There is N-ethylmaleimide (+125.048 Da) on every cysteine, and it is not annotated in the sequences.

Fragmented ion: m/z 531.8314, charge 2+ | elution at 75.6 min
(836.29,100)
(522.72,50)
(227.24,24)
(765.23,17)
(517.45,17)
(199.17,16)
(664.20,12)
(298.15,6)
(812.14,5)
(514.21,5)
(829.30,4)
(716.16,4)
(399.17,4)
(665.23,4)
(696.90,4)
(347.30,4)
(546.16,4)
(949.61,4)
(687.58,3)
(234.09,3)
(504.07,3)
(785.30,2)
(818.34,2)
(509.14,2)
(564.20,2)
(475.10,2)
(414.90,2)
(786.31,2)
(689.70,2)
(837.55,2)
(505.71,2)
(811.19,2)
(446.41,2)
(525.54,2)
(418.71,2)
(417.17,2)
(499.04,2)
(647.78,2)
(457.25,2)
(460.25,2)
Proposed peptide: LLATFGIISK [confident]
Precursor error: -0.2 ppm
Cleavages seen: 8 of 9
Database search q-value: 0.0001
Neutral mass: 1061.648 Da
Order taken from the database: S9-K10
Peak identities:
(836.29,100) [y8]
(522.72,50) [precursor-H2O++]
(227.24,24) [b2]
(765.23,17) [y7]
(517.45,17) [y5]
(199.17,16) [a2]
(664.20,12) [y6]
(298.15,6) [b3]
(812.14,5) [none]
(514.21,5) [none]
(829.30,4) [b8]
(716.16,4) [b7]
(399.17,4) [b4]
(665.23,4) [y6 13C]
(696.90,4) [none]
(347.30,4) [y3]
(546.16,4) [b5]
(949.61,4) [y9]
(687.58,3) [none]
(234.09,3) [y2]
(504.07,3) [none]
(785.30,2) [none]
(818.34,2) [y8-H2O]
(509.14,2) [none]
(564.20,2) [none]
(475.10,2) [none]
(414.90,2) [none]
(786.31,2) [none]
(689.70,2) [none]
(837.55,2) [none]
(505.71,2) [none]
(811.19,2) [none]
(446.41,2) [none]
(525.54,2) [none]
(418.71,2) [y8++]
(417.17,2) [none]
(499.04,2) [none]
(647.78,2) [none]
(457.25,2) [none]
(460.25,2) [y4]

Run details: Protease used: trypsin. Instrument used: Orbitrap Fusion Lumos. Fragmentation used: CID. Fragment m/z values are accurate only to about 0.5.